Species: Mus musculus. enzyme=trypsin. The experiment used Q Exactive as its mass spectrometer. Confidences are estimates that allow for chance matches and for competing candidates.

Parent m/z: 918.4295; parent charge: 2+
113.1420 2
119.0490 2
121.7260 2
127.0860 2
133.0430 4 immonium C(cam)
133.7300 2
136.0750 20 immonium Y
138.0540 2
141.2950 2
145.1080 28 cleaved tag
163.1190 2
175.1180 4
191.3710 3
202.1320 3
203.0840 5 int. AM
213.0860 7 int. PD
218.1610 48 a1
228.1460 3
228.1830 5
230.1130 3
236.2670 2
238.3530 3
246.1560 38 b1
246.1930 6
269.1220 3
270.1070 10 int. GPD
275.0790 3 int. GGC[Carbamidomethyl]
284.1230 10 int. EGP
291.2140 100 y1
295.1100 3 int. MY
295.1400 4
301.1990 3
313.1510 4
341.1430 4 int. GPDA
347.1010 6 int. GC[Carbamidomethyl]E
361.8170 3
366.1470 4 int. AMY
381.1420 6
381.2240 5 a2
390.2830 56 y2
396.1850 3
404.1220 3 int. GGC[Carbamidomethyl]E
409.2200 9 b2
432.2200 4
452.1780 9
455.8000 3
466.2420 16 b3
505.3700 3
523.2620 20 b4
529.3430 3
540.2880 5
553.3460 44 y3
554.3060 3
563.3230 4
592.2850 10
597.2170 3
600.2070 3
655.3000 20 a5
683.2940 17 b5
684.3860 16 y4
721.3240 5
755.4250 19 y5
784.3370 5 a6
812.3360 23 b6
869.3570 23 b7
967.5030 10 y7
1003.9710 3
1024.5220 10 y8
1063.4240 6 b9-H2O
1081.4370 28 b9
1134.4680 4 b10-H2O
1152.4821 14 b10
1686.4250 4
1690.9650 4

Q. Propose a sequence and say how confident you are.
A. {"[iTRAQ4plex]-TYGGC[Carbamidomethyl]EGPDAMYVK[iTRAQ4plex]": "99%"}

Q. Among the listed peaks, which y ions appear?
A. y1, y2, y3, y4, y5, y7 and y8.

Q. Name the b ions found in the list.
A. b1, b2, b3, b4, b5, b6, b7, b9 and b10.

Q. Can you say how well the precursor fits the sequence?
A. Against the calculated m/z of 918.4309, the error is -1.6 ppm.

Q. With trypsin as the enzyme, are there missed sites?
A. Count: 0.